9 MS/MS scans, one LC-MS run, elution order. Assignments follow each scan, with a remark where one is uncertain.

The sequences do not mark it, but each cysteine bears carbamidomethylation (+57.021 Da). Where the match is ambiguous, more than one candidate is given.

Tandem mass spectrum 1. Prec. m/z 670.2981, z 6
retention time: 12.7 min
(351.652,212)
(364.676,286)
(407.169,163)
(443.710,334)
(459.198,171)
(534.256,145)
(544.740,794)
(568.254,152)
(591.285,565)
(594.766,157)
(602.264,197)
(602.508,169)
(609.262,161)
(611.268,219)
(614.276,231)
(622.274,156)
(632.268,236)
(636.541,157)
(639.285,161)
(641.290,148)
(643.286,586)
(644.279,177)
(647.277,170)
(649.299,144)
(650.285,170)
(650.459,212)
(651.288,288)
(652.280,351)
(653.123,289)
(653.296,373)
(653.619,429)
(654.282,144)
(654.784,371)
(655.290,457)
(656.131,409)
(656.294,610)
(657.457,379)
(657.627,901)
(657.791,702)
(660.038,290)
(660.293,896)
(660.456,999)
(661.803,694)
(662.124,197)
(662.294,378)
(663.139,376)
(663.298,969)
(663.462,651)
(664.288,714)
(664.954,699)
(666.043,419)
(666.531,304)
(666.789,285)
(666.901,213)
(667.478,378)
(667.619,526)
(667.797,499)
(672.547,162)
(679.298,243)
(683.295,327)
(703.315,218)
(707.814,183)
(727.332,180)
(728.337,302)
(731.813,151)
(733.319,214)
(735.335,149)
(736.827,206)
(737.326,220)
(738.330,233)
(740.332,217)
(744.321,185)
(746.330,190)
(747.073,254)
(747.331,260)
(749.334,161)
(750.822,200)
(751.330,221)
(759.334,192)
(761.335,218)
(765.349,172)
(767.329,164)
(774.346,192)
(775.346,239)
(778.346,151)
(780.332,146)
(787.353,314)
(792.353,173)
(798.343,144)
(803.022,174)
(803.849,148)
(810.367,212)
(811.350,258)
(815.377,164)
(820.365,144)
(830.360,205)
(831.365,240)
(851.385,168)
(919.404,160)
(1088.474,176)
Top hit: QGSYHEQSVDRSGHSGSHHSHTTSQGRSDASHGQSGSR selected as M+1 - likely
Explained peaks: {"y11(2+)": 544.740, "y6": 591.285, "y9(2+)": 443.710, "y7": 728.337, "y13(2+)": 651.288, "y7(2+)": 364.676, "b12-17(2+)": 679.298, "y12-17(2+)": 614.276, "b6(2+)": 351.652, "b13-17(2+)": 707.814, "b11(2+)": 644.279, "y11": 1088.474, "b8(2+)": 459.198, "y17-17(2+)": 851.385, "y8": 815.377, "b7-17(2+)": 407.169, "y36(6+)": 639.285, "y18-18(2+)": 919.404, "y5": 534.256, "y8-17": 798.343}

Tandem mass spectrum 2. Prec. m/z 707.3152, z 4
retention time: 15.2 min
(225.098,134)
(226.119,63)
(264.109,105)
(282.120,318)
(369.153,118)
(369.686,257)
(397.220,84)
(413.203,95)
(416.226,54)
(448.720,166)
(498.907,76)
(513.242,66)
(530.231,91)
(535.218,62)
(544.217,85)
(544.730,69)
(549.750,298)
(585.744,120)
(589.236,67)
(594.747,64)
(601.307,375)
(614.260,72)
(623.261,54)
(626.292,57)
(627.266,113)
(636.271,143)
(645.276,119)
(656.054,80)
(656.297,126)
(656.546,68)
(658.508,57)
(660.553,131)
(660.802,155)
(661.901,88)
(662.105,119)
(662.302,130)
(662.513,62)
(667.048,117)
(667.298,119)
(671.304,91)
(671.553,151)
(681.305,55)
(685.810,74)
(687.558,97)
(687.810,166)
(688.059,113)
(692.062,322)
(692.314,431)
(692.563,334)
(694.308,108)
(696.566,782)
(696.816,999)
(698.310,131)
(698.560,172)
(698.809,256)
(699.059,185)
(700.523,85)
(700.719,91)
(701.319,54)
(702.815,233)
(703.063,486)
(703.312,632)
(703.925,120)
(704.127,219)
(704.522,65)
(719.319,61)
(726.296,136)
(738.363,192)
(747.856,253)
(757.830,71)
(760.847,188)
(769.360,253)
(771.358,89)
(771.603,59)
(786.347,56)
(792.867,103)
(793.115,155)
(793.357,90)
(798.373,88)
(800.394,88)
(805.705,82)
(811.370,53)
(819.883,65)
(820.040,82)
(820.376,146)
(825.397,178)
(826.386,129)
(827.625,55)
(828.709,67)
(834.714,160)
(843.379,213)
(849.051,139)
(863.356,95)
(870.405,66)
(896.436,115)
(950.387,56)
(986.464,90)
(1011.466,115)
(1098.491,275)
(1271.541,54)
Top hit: SGHSGYHHSHTTPQGR[+0.9840]SDASHGQSGPR - probable
Explained peaks: {"prec-17(4+) isotope": 703.312, "prec-17(4+)": 703.063, "y6": 601.307, "b3": 282.120, "y11(2+)": 549.750, "y11": 1098.491, "y7(2+)": 369.686, "y15(2+)": 769.360, "prec-18(4+)": 702.815, "y7": 738.363, "y15-17(2+)": 760.847, "y8": 825.397, "y9(2+)": 448.720, "y25(4+) isotope": 671.553, "y23(3+) isotope": 820.376, "b12-18(2+)": 636.271, "y24(3+)": 849.051, "b7": 726.296, "b11-18(2+)": 585.744, "b12(2+)": 645.276, "b4": 369.153, "y9": 896.436, "y10": 1011.466, "b3-18": 264.109, "b8": 863.356, "y8(2+)": 413.203, "y25(4+)": 671.304, "y23(3+)": 820.040, "b14(2+)": 757.830, "b6": 589.236, "y15(3+)": 513.242, "y17(2+)": 870.405, "y16(2+)": 819.883, "b11(2+)": 594.747, "b10-18(2+)": 535.218, "y18(3+)": 626.292, "b9": 950.387, "b15(2+)": 786.347, "y4": 416.226, "b12-18": 1271.541, "y16-17(2+)": 811.370}

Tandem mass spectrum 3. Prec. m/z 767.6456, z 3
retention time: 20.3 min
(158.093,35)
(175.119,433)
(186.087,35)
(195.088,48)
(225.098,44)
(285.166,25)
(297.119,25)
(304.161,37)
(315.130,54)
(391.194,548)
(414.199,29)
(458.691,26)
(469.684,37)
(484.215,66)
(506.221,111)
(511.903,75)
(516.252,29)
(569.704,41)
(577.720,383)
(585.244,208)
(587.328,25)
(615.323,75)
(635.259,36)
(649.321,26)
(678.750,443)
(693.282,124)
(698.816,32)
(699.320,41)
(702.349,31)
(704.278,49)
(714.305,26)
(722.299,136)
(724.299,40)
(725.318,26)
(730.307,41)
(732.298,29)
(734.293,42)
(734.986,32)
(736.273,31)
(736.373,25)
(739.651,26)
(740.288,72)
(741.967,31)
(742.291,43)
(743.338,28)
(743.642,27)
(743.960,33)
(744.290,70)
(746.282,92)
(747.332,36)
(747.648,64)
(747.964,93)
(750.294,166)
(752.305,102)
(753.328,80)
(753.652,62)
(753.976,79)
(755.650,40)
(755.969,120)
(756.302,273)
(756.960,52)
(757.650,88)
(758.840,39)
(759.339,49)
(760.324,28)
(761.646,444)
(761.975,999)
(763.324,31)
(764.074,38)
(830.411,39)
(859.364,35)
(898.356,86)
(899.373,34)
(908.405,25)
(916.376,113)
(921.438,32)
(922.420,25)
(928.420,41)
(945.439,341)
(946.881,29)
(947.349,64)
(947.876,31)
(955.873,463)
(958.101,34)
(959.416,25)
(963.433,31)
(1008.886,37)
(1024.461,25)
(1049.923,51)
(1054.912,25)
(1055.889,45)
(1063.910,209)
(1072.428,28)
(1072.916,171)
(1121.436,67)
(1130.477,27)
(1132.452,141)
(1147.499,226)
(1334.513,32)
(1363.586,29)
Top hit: RQGSSVSQDSDSEGHSEDSER, carrying a sodium ion in place of a proton (+21.982 Da) at an undetermined site - probable
Explained peaks: {"prec-17(3+)": 761.975, "y3": 391.194, "b18(2+)": 955.873, "prec-18(3+)": 761.646, "y12(2+)": 678.750, "y1": 175.119, "b9": 945.439, "b20(2+)": 1063.910, "b11(2+)": 585.244, "y20(2+)": 1072.916, "y10": 1132.452, "y6": 722.299, "b13(2+)": 693.282, "y8": 916.376, "y4": 506.221, "b17(2+)": 898.356, "b6": 615.323, "int(GH)": 195.088, "int(HS)": 225.098, "b9-17": 928.420, "b8": 830.411, "y2": 304.161, "y19(2+)": 1008.886, "y5": 635.259, "y1-17": 158.093, "int(QG)": 186.087, "b7": 702.349, "b5": 516.252, "y8(2+)": 458.691, "a6": 587.328, "b2": 285.166, "b20-18(2+)": 1054.912}

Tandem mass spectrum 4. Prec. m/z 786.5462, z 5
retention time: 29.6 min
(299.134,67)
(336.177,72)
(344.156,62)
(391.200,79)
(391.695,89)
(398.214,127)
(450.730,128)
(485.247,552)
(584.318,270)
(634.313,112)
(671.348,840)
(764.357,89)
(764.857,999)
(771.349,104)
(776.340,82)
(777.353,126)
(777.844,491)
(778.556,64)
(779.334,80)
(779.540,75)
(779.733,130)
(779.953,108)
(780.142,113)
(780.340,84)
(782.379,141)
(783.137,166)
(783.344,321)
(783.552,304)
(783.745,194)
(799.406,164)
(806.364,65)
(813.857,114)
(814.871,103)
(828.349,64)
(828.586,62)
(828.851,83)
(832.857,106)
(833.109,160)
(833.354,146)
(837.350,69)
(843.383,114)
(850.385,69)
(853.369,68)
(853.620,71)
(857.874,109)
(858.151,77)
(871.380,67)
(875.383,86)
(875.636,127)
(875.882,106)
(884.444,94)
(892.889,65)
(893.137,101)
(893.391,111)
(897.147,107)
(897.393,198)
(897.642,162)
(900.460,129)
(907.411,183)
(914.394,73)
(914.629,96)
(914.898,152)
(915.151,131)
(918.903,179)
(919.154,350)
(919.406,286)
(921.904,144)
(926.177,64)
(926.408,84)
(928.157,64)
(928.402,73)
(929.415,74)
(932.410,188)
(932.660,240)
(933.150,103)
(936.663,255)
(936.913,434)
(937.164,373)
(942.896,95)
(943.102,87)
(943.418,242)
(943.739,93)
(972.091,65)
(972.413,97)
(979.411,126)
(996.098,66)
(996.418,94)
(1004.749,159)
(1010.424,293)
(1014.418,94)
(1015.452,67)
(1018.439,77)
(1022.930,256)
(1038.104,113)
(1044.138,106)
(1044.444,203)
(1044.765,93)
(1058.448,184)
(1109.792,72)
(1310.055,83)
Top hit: none found

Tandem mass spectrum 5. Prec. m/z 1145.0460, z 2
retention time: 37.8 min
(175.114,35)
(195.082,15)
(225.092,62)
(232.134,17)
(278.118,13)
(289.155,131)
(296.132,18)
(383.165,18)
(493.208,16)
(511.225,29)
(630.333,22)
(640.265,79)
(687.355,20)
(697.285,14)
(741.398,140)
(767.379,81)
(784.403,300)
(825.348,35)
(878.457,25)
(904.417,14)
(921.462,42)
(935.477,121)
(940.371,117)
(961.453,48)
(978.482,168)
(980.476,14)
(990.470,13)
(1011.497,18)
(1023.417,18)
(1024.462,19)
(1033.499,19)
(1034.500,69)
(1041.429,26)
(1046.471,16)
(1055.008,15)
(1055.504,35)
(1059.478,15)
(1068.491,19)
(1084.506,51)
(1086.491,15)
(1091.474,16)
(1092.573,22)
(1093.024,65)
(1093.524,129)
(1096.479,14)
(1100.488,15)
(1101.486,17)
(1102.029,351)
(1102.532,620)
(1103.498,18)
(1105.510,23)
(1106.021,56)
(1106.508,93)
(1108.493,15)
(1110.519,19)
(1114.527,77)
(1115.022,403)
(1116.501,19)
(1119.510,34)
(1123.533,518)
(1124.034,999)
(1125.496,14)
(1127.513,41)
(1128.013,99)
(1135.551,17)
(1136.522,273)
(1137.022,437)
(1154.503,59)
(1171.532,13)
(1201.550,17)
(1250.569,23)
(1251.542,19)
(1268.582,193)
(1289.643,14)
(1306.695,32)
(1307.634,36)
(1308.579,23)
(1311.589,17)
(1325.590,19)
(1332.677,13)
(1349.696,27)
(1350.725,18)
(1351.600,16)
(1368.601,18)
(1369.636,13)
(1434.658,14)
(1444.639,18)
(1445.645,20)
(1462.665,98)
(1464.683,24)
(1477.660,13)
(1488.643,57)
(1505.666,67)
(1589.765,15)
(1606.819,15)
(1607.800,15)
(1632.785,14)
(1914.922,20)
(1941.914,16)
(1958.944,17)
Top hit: HSASQEGQ[+0.9840]DTIRGHPGPSRGGR selected as M+1 - possible; else HSASQEGQDTIRGHPGPSRGGR selected as M+2 - unlikely
The extra dalton could be deamidation or an isotope peak.
Explained peaks under the best match: {"y3": 289.155, "b6": 640.265, "b14": 1505.666, "b14-17": 1488.643, "b5": 511.225, "b3": 296.132, "b13": 1368.601, "b4": 383.165, "b12": 1311.589, "prec-18(2+)": 1135.551, "b5-18": 493.208, "b7": 697.285, "b3-18": 278.118, "a14": 1477.660}

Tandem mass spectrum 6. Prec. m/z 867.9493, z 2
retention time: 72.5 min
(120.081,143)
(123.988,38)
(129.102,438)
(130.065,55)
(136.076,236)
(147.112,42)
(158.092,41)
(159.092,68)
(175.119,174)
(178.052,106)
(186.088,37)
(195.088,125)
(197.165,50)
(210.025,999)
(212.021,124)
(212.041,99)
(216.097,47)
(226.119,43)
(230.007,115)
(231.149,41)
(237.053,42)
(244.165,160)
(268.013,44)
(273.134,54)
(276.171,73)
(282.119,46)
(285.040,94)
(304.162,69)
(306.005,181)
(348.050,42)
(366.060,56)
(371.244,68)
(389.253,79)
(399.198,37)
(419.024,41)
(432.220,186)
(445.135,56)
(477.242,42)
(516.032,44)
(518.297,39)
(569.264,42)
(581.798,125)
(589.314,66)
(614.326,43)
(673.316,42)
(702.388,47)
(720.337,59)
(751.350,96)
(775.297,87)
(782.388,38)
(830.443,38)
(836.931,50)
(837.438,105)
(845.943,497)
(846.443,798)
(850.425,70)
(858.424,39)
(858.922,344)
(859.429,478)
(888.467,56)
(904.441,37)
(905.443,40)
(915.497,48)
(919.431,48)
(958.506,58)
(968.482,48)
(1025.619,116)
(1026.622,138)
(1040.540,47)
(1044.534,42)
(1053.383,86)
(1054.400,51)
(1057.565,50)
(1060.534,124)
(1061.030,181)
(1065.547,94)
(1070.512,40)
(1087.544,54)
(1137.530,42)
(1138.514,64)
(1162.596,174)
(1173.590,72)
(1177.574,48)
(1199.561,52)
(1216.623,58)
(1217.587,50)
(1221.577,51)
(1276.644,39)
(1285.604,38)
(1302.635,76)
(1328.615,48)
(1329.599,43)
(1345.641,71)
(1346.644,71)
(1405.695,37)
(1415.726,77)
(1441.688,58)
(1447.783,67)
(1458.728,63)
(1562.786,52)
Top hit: KFLEEEQQLRQ[+0.9840]ER selected as M+1 - unlikely; else KFLEEEQQ[+0.9840]LRQER selected as M+1 - unlikely
Explained peaks under the best match: {"prec-17(2+) isotope": 859.429, "prec-17(2+)": 858.922, "y1": 175.119, "immonium F": 120.081, "b3": 389.253, "b2": 276.171, "y10 isotope": 1346.644, "y10": 1345.641, "y2": 304.162, "b3-18": 371.244, "y4": 589.314, "y11": 1458.728, "y7": 958.506, "y11-17": 1441.688, "y8": 1087.544, "y9-17": 1199.561, "y10-17": 1328.615, "y5": 702.388, "y10(2+)": 673.316, "y1-17": 158.092, "b7 isotope": 905.443, "y8-17": 1070.512, "prec-18(2+)": 858.424, "b4": 518.297, "y6": 830.443, "b7": 904.441}

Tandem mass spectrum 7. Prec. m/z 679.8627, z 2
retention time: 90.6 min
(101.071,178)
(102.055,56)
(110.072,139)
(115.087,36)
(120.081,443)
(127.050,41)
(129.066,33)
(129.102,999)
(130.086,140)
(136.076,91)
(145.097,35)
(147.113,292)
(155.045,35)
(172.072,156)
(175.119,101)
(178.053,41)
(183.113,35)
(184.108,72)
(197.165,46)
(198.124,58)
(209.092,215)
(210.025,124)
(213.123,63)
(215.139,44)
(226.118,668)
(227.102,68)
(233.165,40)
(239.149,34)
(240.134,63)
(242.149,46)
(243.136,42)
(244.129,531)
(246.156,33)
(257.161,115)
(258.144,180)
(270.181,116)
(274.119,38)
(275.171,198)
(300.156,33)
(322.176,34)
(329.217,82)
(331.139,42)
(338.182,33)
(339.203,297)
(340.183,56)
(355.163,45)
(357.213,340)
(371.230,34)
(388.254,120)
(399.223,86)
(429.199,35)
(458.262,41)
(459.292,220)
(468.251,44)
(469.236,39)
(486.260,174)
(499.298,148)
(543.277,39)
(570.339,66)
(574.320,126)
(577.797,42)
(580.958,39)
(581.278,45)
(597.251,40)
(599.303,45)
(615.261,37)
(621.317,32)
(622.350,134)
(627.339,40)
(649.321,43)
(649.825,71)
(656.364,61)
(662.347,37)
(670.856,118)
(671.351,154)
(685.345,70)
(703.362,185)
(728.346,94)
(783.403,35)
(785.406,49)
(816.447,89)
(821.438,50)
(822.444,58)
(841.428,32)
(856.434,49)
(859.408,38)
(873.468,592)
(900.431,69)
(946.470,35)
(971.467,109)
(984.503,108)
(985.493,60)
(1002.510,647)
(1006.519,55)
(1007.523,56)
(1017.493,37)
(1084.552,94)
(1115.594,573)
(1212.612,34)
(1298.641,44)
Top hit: N[+0.9840]KLEGLEDALQK - confident
Explained peaks: {"y1-18": 129.102, "b2-18": 226.118, "y9": 1002.510, "y8": 873.468, "y10": 1115.594, "b2": 244.129, "b3": 357.213, "b3-18": 339.203, "y1": 147.113, "y4": 459.292, "y2": 275.171, "y6": 703.362, "y2-17": 258.144, "immonium Q": 101.071, "b4": 486.260, "prec-17(2+)": 671.351, "y1-17": 130.086, "y11(2+)": 622.350, "y5": 574.320, "y3": 388.254, "prec-18(2+)": 670.856, "y2-18": 257.161, "b9": 971.467, "y9-18": 984.503, "b10": 1084.552, "y7": 816.447, "a3": 329.217, "y6-18": 685.345, "b8": 900.431, "b2-17": 227.102, "b6": 656.364, "y9-17": 985.493, "b3-17": 340.183, "immonium E": 102.055, "y8-17": 856.434, "b7": 785.406, "int(LQ)": 242.149, "int(LE-28)": 215.139, "int(LE)": 243.136, "a4": 458.262, "b5": 543.277, "int(EGLE)": 429.199, "b11": 1212.612, "y3-17": 371.230, "int(LEG)": 300.156}

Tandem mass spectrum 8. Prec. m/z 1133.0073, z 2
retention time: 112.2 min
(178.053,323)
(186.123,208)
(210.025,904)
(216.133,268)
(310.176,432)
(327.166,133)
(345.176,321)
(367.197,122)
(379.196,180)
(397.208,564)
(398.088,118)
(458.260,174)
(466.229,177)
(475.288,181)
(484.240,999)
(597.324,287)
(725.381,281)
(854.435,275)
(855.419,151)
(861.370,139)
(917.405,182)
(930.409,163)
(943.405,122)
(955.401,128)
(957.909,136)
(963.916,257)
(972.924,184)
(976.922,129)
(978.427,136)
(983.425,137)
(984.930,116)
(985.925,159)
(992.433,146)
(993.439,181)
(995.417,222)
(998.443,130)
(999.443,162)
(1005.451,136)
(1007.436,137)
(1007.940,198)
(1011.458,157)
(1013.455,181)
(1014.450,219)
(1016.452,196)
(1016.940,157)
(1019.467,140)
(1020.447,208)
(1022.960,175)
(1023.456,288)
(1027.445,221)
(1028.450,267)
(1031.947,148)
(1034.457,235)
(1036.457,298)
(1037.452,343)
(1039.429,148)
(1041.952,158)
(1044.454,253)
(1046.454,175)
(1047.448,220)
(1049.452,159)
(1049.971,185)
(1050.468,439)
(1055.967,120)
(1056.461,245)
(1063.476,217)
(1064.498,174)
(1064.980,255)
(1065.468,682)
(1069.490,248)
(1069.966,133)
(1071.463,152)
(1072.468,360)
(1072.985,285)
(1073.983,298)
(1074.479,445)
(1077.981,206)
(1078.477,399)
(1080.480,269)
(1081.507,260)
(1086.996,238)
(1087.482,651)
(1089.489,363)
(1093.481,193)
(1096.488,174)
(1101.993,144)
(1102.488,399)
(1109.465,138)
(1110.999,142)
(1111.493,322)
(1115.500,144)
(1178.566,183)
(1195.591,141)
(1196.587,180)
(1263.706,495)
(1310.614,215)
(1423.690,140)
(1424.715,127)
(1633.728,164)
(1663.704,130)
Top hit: SKELTTEIDNNIEQISSYK, carrying an iron(III) ion in place of three protons (+52.911 Da) at an undetermined site - probable
Explained peaks: {"y4": 484.240, "y3": 397.208, "y2": 310.176, "y18(2+)": 1089.489, "b3": 345.176, "y5": 597.324, "y6": 725.381, "y18-18(2+)": 1080.480, "b2": 216.133, "y11": 1310.614, "y10-17": 1178.566, "y3-18": 379.196, "y10 isotope": 1196.587, "y4-18": 466.229, "b4": 458.260, "y17-17(2+)": 1016.940, "y10": 1195.591, "b17(2+)": 978.427, "b3-18": 327.166, "b8": 955.401}

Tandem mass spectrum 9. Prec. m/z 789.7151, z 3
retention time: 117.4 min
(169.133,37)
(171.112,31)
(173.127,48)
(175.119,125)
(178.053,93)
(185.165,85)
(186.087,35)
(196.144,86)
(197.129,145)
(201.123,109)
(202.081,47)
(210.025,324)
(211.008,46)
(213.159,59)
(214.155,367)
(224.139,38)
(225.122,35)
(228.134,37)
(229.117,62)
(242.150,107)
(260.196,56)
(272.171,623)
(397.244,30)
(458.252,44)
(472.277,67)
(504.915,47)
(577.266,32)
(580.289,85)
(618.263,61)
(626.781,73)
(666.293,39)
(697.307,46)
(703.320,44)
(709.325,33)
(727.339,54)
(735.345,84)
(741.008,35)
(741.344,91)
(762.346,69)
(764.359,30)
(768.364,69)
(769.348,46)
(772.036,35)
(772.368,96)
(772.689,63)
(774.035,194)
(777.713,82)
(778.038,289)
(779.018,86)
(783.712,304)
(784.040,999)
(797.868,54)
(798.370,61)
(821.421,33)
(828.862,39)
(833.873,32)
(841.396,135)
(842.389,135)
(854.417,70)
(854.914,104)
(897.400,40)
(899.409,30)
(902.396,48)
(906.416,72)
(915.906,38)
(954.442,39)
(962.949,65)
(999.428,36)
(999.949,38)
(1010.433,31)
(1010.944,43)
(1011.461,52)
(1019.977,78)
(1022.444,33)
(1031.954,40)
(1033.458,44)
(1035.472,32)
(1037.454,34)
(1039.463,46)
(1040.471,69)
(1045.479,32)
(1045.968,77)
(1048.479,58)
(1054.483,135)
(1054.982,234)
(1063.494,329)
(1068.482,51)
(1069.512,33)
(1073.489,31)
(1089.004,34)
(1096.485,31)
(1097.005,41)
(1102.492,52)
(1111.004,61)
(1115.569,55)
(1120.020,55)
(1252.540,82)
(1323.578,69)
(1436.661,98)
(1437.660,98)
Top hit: QISNLQQSISDAEQRGENALK, carrying a potassium ion in place of a proton (+37.956 Da) at an undetermined site - probable
Explained peaks: {"prec-17(3+)": 784.040, "a2": 214.155, "y19(2+)": 1063.494, "prec-18(3+)": 783.712, "y19-17(2+)": 1054.982, "y15(2+)": 842.389, "b19(2+)": 1054.483, "int(IS)": 201.123, "b2": 242.150, "b11": 1252.540, "y18(2+)": 1019.977, "b19-17(2+)": 1045.968, "y16(2+)": 906.416, "b12": 1323.578, "y17(2+)": 962.949, "b20(2+)": 1111.004, "y2": 260.196, "y10": 1115.569, "y20(2+)": 1120.020, "y18-17(2+)": 1011.461, "b20-17(2+)": 1102.492, "int(IS-28)": 173.127, "int(SN)": 202.081, "y14-18(2+)": 769.348, "y8(2+)": 458.252, "b16(2+)": 897.400, "y17-17(2+)": 954.442, "b2-18": 224.139, "int(NL)": 228.134, "int(NA)": 186.087, "b2-17": 225.122, "y19(3+)": 709.325, "y15-17(2+)": 833.873, "b19-18(2+)": 1045.479, "b18-17(2+)": 1010.433}

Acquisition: Sample from Homo sapiens. The study examines how the respiratory sensitizer phthalic anhydride chemically modifies proteins in a reconstructed human epidermis model. Epidermis samples topically exposed to 13C-labelled phthalic anhydride were analysed by shotgun proteomics to find haptenated residues, alongside a control sample. The digestion used trypsin. Mass spectrometer used: Q Exactive HF.